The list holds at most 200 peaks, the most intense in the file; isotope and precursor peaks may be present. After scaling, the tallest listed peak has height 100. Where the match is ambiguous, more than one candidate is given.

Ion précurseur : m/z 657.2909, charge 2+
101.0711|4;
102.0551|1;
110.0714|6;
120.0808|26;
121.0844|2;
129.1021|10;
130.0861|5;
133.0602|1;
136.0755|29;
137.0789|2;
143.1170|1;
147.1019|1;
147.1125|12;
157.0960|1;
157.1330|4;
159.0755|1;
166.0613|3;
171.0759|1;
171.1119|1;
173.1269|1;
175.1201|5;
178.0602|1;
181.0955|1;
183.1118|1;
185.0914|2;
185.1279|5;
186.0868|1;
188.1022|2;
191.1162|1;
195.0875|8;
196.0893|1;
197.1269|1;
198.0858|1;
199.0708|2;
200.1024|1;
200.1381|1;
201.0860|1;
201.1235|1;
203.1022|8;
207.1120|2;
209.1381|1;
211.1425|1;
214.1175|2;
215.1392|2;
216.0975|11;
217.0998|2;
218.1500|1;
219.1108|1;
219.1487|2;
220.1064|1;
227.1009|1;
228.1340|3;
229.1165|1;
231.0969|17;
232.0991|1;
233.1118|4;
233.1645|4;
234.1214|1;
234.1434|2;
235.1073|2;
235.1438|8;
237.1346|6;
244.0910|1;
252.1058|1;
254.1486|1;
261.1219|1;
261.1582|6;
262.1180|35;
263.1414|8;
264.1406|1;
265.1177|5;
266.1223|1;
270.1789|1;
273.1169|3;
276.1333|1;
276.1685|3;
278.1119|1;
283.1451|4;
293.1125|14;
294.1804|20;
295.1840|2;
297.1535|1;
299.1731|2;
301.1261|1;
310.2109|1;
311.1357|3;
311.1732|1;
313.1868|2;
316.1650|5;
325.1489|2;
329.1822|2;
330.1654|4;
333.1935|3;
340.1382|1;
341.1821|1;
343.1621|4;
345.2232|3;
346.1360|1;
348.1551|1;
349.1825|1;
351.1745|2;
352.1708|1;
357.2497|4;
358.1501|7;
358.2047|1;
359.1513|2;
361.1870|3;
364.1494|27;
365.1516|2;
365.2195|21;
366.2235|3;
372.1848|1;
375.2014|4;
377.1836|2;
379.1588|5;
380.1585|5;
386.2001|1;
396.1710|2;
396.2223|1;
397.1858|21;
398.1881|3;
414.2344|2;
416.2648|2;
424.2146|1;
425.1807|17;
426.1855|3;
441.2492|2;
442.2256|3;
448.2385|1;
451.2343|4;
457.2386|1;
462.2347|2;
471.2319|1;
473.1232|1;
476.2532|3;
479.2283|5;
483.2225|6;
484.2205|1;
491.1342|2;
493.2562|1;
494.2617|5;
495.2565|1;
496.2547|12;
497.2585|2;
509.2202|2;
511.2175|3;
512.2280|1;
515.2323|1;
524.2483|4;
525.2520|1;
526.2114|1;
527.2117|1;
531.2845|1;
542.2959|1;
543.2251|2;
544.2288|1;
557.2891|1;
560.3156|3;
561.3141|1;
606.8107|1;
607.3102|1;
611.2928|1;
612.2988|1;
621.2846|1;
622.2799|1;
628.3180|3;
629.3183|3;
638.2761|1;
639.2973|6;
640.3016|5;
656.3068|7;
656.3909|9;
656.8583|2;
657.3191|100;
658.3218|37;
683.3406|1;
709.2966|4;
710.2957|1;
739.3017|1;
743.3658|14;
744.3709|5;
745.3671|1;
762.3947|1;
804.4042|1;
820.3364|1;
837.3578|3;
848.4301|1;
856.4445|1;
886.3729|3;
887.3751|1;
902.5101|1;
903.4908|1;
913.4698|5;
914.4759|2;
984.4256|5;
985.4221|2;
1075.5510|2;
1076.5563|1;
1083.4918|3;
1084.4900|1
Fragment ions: 147.1125 y1, 218.1500 y2, 509.2202 y4, 709.2966 y6, 837.3578 y7, 984.4256 y8, 1083.4918 y9, 231.0969 b2, 330.1654 b3, 129.1021 y1-H2O, 130.0861 y1-NH3, 200.1381 y2-H2O, 201.1235 y2-NH3, 820.3364 y7-NH3, 203.1022 a2, 101.0711 Q immonium, 102.0551 E immonium, 120.0808 F immonium, 121.0844 F immonium 13C, 232.0991 b2 13C, 710.2957 y6 13C, 985.4221 y8 13C, 1084.4900 y9 13C
Putative IDs: {"TEVFQAEC[+57.0215]MAK": 0.90}
Chemical formula: C55H88N14O19S2
Precursor error: -9.1 ppm
Intensity explained: 14%
Cleavages seen: 7 of 10
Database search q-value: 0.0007
Measured neutral mass: 1312.567 Da

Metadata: Material from Arabidopsis thaliana was analysed. Conditions of this sample: material: anthers; time: flower stage 12-15; genotype: QQS overexpression (35S:QQS-GFP); extract: anti-GFP immunoprecipitation. Digest: trypsin. Instrument and fragmentation method: LTQ, HCD.